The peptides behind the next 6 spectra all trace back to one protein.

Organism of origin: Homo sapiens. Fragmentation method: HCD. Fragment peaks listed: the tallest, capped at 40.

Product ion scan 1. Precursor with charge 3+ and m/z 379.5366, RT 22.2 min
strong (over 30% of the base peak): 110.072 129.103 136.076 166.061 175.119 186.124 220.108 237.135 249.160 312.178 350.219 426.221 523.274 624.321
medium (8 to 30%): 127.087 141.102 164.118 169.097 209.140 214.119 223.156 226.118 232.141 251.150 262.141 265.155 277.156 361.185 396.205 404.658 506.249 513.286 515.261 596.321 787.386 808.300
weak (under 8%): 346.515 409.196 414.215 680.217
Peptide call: VHLYTPNHR
Posterior probability: 99%
Explained peaks: 110.07 imm(H), 136.08 imm(Y), 175.12 y1, 209.14 a2, 223.16 internal HL-CO, 237.14 b2, 249.16 internal LY-CO, 251.15 internal HL, 262.14 y4++, 277.16 internal LY, 312.18 y2, 346.52 y8+++, 350.22 b3, 409.20 y3-NH3, 414.22 internal HLY, 426.22 y3, 506.25 y4-NH3, 513.29 b4, 515.26 internal HLYT, 523.27 y4, 596.32 b5-H2O, 624.32 y5, 787.39 y6

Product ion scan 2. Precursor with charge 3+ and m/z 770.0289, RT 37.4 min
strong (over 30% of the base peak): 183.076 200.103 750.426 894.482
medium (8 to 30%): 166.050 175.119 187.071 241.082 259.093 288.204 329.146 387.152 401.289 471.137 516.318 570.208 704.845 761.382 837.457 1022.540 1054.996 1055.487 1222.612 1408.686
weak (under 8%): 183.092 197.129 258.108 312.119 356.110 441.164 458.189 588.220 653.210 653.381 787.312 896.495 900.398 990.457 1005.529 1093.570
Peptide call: AQEEDDVLGEEAQGSPHDIIR
Posterior probability: 99%
Explained peaks: 175.12 y1, 183.08 b2-NH3, 187.07 internal GE, 200.10 b2, 241.08 internal EE-H2O, 258.11 internal QE, 259.09 internal EE, 288.20 y2, 312.12 b3-NH3, 329.15 b3, 387.15 internal QEE, 401.29 y3, 441.16 b4-NH3, 458.19 b4, 516.32 y4, 653.38 y5, 704.85 y13++, 750.43 y6, 761.38 y14++, 787.31 b7, 837.46 y7, 894.48 y8, 900.40 b8, 1022.54 y9, 1055.00 y19++, 1093.57 y10, 1222.61 y11, 1408.69 y13

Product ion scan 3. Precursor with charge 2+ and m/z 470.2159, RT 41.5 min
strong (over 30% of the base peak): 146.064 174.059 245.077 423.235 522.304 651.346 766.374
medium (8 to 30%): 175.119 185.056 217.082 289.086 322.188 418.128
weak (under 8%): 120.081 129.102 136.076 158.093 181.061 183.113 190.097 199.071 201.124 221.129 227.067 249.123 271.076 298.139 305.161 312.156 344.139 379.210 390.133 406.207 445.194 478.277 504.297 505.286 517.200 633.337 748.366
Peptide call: [Acetyl]-MDEVTFR
Posterior probability: 99%
Explained peaks: 120.08 imm(F), 146.06 a1, 158.09 y1-NH3, 174.06 b1, 175.12 y1, 183.11 internal VT-H2O, 201.12 internal VT, 217.08 internal DE-CO, 221.13 internal TF-CO, 227.07 internal DE-H2O, 245.08 internal DE, 249.12 internal TF, 271.08 b2-H2O, 289.09 b2, 305.16 y2-NH3, 322.19 y2, 390.13 a3, 406.21 y3-NH3, 418.13 b3, 423.24 y3, 445.19 internal DEVT, 504.30 y4-H2O, 517.20 b4, 522.30 y4, 633.34 y5-H2O, 651.35 y5, 748.37 y6-H2O, 766.37 y6

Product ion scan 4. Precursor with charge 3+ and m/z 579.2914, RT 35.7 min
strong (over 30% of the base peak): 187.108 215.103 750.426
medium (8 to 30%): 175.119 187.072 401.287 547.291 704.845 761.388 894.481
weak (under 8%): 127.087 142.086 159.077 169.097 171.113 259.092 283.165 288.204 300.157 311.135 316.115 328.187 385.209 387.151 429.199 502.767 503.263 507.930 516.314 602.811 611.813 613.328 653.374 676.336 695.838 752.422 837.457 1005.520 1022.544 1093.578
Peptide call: DVLGEEAQGSPHDIIR
Posterior probability: 99%
Explained peaks: 159.08 internal GE-CO, 171.11 internal LG, 175.12 y1, 187.07 internal GE, 187.11 a2, 215.10 b2, 259.09 internal EE, 288.20 y2, 300.16 internal LGE, 316.12 internal GEE, 328.19 b3, 385.21 b4, 387.15 internal GEEA, 401.29 y3, 429.20 internal LGEE, 502.77 y9-H2O++, 503.26 y9-NH3++, 507.93 y14+++, 516.31 y4, 547.29 y10++, 602.81 y11-H2O++, 611.81 y11++, 653.37 y5, 676.34 y12++, 695.84 y13-H2O++, 704.85 y13++, 750.43 y6, 761.39 y14++, 837.46 y7, 894.48 y8, 1005.52 y9-NH3, 1022.54 y9, 1093.58 y10

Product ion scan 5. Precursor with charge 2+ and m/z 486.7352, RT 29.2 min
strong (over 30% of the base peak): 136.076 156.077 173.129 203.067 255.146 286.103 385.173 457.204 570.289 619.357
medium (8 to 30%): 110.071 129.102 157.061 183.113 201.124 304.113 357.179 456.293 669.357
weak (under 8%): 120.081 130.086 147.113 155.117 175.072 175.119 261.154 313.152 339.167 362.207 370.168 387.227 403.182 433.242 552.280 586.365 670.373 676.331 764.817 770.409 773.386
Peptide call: SDTVLSDVH
Posterior probability: 99%
Explained peaks: 110.07 imm(H), 156.08 y1, 173.13 internal TV-CO, 175.07 a2, 183.11 internal TV-H2O, 201.12 internal TV, 203.07 b2, 255.15 y2, 286.10 b3-H2O, 304.11 b3, 370.17 y3, 385.17 b4-H2O, 403.18 b4, 457.20 y4, 552.28 y5-H2O, 570.29 y5, 669.36 y6, 770.41 y7

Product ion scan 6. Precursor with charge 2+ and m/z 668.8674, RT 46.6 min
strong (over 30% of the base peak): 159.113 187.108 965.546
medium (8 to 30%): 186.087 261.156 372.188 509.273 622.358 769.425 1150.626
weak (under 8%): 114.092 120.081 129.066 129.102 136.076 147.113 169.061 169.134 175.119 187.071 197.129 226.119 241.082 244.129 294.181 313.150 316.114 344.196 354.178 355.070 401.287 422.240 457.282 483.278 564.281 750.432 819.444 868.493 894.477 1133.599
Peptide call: SVGQPVFLSQFK
Posterior probability: 99%
Explained peaks: 120.08 imm(F), 129.10 y1-H2O, 147.11 y1, 159.11 a2, 169.13 internal PV-CO, 186.09 internal GQ, 187.11 b2, 197.13 internal PV, 226.12 b3-H2O, 244.13 b3, 294.18 y2, 344.20 a4, 354.18 b4-H2O, 372.19 b4, 422.24 y3, 457.28 internal PVFL, 483.28 y8++, 509.27 y4, 622.36 y5, 769.43 y6, 868.49 y7, 965.55 y8, 1133.60 y10-NH3, 1150.63 y10

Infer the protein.
Methyltransferase-like protein 22 (METTL22, Q9BUU2).

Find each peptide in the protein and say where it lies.
MDEVTFR (10-16), SDTVLSDVH (17-25), VHLYTPNHR (24-32), SVGQPVFLSQFK (40-51), AQEEDDVLGEEAQGSPHDIIR (150-170), DVLGEEAQGSPHDIIR (155-170).

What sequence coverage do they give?
The sequence coverage is 56 of 404 residues, equal to 14%.